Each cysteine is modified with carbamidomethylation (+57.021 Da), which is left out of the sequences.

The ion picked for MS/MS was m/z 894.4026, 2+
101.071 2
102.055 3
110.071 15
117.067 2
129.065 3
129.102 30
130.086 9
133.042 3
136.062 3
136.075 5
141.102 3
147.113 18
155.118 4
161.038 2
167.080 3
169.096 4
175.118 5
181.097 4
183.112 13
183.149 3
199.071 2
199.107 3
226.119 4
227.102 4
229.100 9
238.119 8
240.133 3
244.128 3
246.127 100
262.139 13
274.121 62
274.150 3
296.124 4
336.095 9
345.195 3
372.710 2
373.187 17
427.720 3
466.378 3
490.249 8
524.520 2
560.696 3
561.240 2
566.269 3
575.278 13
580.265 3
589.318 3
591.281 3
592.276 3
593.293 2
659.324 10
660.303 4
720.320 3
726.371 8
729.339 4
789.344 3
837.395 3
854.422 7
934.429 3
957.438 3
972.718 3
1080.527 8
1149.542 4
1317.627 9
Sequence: CLVPAS(ph)PEQHVEVDK [99%]
Mods: phosphorylation on S6
Molecular formula: C73H119N20O28PS
Calculated mass: 1786.7961 Da
Precursor error: -3.0 ppm
Bonds covered: 9 of 14
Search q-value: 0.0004
Neutral mass: 1786.791 Da
What each peak is: 147.11 = y1 | 262.14 = y2 | 490.25 = y4 | 589.32 = y5 | 726.37 = y6 | 854.42 = y7 | 427.72 = y7(2+) | 1080.53 = y9 | 274.12 = b2 | 373.19 = b3 | 129.10 = y1-H2O | 130.09 = y1-NH3 | 244.13 = y2-H2O | 837.40 = y7-NH3 | 1149.54 = y10-H3PO4 | 575.28 = y10-H3PO4(2+) | 1317.63 = y12-H3PO4 | 659.32 = y12-H3PO4(2+) | 133.04 = a1 | 246.13 = a2 | 345.20 = a3 | 141.10 = PA-CO internal | 169.10 = PA internal | 199.11 = PE-CO internal | 227.10 = PE internal | 336.10 = PAS(ph) internal | 101.07 = Imm-Q | 102.06 = Imm-E | 110.07 = Imm-H

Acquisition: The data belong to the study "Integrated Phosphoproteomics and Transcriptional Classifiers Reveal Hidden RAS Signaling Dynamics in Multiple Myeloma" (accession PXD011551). organism=Homo sapiens. Recorded for this sample: health: multiple myeloma; strain: MM.1S; extract: phosphopeptide enrichment (Fe3+-IMAC). Enzyme used for proteolysis: trypsin. Measured on Q Exactive Plus (HCD).